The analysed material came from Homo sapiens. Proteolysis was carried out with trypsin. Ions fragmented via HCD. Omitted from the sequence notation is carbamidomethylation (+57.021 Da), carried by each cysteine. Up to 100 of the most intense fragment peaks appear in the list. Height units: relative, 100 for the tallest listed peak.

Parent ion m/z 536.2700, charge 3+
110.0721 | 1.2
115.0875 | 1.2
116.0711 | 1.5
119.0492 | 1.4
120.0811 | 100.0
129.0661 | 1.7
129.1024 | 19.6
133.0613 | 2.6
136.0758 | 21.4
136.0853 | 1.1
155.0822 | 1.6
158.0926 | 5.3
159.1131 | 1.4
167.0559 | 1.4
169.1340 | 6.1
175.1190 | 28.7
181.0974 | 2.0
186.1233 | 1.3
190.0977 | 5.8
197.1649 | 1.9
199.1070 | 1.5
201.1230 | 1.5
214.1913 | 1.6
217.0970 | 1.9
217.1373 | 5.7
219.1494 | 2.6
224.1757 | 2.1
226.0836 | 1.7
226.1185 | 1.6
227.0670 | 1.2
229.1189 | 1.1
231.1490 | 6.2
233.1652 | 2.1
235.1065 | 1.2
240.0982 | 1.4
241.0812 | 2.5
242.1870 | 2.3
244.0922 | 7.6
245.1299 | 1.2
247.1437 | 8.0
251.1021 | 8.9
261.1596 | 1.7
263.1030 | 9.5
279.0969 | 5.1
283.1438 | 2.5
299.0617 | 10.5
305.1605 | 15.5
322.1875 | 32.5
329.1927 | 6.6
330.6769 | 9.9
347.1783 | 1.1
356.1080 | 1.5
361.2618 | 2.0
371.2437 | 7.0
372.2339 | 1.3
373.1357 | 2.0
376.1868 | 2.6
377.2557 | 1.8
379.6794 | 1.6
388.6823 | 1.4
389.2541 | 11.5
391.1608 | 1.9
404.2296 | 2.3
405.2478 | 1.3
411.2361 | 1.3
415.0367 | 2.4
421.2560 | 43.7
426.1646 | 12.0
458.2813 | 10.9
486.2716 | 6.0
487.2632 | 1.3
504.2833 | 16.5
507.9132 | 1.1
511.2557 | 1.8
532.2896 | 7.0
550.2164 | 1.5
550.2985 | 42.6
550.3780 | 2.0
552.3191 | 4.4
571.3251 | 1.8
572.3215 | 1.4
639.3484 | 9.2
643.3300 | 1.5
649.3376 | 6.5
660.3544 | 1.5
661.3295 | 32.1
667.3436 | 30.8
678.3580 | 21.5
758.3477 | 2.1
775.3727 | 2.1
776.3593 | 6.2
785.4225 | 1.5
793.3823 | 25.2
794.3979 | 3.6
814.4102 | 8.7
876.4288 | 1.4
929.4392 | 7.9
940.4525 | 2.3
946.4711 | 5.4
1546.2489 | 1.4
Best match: KLFDYFN(deam)QEVFR
Certainty: 99%
Alternatives: none close
Intensity explained: 79% | Backbone bonds with an ion: 10 of 11 | Protein: Inositol polyphosphate-5-phosphatase A (INPP5A, Q14642) | Residues whose order the peaks leave open: K1-L2
Labelled peaks:
- immonium F, 120.0811
- immonium Y, 136.0758
- y1-NH3, 158.0926
- y1, 175.1190
- b3-H2O++, 186.1233
- int(EV-CO), 201.1230
- a2, 214.1913
- int(VF-CO), 219.1494
- b2-H2O, 224.1757
- int(EV), 229.1189
- int(LF-CO), 233.1652
- int(FD-CO), 235.1065
- b2, 242.1870
- int(N(deam)Q), 244.0922
- int(VF), 247.1437
- int(DY-CO), 251.1021
- int(LF), 261.1596
- int(FD), 263.1030
- int(DY), 279.0969
- y2-NH3, 305.1605
- y2, 322.1875
- y5-H2O++, 330.6769
- a3, 361.2618
- b3-H2O, 371.2437
- int(N(deam)QE), 373.1357
- int(LFD), 376.1868
- y6-NH3++, 388.6823
- b3, 389.2541
- int(FN(deam)Q), 391.1608
- y3-NH3, 404.2296
- y3, 421.2560
- int(FDY), 426.1646
- b4-H2O, 486.2716
- b4, 504.2833
- y4-H2O, 532.2896
- y4, 550.2985
- a5, 639.3484
- b5-H2O, 649.3376
- y5-NH3, 661.3295
- b5, 667.3436
- y5, 678.3580
- y6-H2O, 775.3727
- y6-NH3, 776.3593
- y6, 793.3823
- b6, 814.4102
- b7, 929.4392
- y7, 940.4525